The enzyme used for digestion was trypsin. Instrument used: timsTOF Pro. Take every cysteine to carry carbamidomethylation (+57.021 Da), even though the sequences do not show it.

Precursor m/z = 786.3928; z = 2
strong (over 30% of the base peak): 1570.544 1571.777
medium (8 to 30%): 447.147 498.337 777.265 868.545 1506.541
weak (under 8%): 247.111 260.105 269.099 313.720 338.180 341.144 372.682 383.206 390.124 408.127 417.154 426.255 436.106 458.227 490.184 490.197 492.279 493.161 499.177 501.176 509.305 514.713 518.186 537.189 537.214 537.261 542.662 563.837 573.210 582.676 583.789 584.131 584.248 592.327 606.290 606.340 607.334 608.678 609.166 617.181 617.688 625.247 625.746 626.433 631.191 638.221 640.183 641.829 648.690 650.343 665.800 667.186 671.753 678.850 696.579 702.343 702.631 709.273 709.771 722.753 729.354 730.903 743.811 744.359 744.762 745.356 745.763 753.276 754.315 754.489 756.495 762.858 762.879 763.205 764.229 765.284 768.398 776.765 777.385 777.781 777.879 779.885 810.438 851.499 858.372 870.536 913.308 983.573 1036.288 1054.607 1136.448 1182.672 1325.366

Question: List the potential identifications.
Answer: (-17.03)-QYDGAADNQKPLIR
Certainty: 99%

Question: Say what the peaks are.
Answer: 247.11 (a2), 390.12 (b3), 426.26 (y7-NH3++), 447.15 (b4), 492.28 (y8++), 498.34 (y4), 518.19 (b5), 626.43 (y5), 754.49 (y6), 777.39 (precursor-H2O++), 777.88 (precursor-NH3++), 851.50 (y7-NH3), 868.55 (y7), 983.57 (y8), 1054.61 (y9), 1182.67 (y11), 1571.78 (precursor)

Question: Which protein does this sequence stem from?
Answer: FAM20C golgi associated secretory pathway kinase a (A0A8K9UC15, Oncorhynchus mykiss), residues 114 to 127; number of other genes with the same peptide: 7.